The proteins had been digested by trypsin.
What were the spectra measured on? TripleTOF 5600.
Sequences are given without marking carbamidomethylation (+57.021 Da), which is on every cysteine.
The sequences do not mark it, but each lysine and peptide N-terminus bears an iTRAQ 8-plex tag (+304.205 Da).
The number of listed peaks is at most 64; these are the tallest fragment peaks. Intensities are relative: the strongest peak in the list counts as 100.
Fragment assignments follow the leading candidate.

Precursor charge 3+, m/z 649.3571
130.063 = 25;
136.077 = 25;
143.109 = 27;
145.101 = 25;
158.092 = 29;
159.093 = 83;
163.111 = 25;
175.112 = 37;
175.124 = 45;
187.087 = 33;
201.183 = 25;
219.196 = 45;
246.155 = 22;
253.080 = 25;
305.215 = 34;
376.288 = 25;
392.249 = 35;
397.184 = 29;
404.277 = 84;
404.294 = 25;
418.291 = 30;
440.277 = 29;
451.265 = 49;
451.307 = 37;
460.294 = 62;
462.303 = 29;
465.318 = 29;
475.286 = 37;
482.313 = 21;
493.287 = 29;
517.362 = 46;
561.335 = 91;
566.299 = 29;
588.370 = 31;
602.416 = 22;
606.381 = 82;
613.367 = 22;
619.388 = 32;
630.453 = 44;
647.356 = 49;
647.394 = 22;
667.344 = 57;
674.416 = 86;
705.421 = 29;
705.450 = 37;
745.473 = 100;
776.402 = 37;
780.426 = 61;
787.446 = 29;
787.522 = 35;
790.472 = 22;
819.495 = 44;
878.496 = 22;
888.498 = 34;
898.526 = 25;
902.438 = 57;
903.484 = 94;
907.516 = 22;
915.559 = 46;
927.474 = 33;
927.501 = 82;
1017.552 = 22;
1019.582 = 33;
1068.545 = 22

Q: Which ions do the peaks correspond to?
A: 136.077 is immonium Y, 158.092 is y1-NH3, 305.215 is tag ion, 392.249 is b1, 451.265 is y3, 475.286 is b2-H2O, 493.287 is b2, 566.299 is y4, 588.370 is b3-H2O, 606.381 is b3, 667.344 is y5, 705.450 is b4, 780.426 is y6, 819.495 is b5, 888.498 is b6-H2O, 927.501 is y7

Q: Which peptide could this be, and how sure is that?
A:
- STLVNSLFLTDLYR [99%]

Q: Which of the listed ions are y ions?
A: y3, y4, y5, y6 and y7.